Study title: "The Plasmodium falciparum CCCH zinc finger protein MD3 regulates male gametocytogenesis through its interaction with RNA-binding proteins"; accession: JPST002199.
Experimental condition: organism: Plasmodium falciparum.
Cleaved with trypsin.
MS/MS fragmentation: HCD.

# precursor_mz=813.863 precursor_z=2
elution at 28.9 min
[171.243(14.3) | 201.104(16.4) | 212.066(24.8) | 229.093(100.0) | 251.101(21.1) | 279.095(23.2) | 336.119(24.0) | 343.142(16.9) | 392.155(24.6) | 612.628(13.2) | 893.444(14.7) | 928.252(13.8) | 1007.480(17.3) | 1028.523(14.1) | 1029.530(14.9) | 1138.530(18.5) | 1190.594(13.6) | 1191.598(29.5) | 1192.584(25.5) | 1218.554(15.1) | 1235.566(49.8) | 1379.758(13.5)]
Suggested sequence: NNYPMNFENNEIK
Estimated confidence: highly likely
Modified residues: none
Share of listed intensity explained: 54%
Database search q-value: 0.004
Specificity: one end was not made by the enzyme
Marked peaks:
893.444	y7
1007.480	y8
1138.530	y9
1235.566	y10
229.093	b2
392.155	b3
1218.554	y10-NH3
212.066	b2-NH3
343.142	int(PMN)